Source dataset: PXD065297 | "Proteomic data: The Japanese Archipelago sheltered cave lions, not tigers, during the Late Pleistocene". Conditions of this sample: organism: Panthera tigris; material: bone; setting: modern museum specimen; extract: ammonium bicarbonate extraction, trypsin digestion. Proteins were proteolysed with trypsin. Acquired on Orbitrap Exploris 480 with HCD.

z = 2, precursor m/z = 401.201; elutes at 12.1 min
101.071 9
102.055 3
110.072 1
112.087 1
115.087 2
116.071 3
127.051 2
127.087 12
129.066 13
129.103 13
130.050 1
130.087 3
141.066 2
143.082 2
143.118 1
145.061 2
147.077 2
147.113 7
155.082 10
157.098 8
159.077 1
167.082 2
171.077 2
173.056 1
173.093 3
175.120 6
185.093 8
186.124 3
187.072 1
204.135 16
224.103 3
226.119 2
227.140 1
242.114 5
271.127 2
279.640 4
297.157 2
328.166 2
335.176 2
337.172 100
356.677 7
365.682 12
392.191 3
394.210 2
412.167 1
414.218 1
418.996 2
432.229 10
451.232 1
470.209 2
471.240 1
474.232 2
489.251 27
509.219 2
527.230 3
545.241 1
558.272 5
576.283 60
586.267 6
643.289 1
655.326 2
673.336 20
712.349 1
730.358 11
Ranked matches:
1. AGPSGPMGK | 99%
Modified residues: none
Chemical formula: C33H56N10O11S
Theoretical neutral mass: 800.3851 Da
Matched intensity: 87%
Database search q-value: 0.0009
Precursor neutral mass: 800.387 Da
Order not shown by the fragments: none
Assigned peaks: a2 101.071, internal-SG-H2O 127.051, internal-GP-CO 127.087, b2 129.066, y1-H2O 129.103, y1-NH3 130.087, internal-SG 145.061, y1 147.113, internal-GP 155.082, internal-PS-CO 157.098, internal-PS-H2O 167.082, internal-PS 185.093, y2-H2O 186.124, y2 204.135, internal-GPS-H2O 224.103, b3 226.119, internal-GPS 242.114, y6-H2O^2 279.640, y7-H2O^2 328.166, y3 335.176, y7^2 337.172, y8-H2O^2 356.677, y8^2 365.682, precursor-H2O^2 392.191, y4-H2O 414.218, y4 432.229, internal-PSGPM 470.209, y5 489.251, internal-PSGPMG 527.230, y6-H2O 558.272, y6 576.283, y7-H2O 655.326, y7 673.336, y8-H2O 712.349, y8 730.358